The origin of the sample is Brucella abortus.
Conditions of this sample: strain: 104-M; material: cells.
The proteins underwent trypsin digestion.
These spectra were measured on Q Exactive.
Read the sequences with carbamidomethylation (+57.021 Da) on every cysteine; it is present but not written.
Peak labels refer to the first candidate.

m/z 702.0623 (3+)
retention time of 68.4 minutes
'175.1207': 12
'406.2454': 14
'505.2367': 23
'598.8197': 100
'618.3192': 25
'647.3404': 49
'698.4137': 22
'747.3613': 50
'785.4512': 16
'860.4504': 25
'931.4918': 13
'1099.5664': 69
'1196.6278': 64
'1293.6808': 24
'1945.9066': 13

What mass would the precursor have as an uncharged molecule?
In daltons, 2103.165, from (m/z − 1.00728) × 3.

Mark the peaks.
y1 +R = 175.1207; y4 +SQD = 505.2367; y5 +I = 618.3192; y6 +E = 747.3613; y7 +L = 860.4504; y8 +A = 931.4918; y10 +PA = 1099.5664; y11 +P = 1196.6278; y11(2+) = 598.8197; y12 +P = 1293.6808; y12(2+) = 647.3404; b7 = 698.4137

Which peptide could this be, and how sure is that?
1. LAETALVLPPPAALEISQDR, 0.99

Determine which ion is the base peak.
The annotation at m/z 598.8197 is y11(2+), which stands for the last 11 residues (PPAALEISQDR), charge 2+.

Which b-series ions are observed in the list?
b7.

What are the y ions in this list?
y1, y4, y5, y6, y7, y8, y10, y11 and y12.

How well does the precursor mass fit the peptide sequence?
We calculate m/z 702.0598, so the error is +3.6 ppm.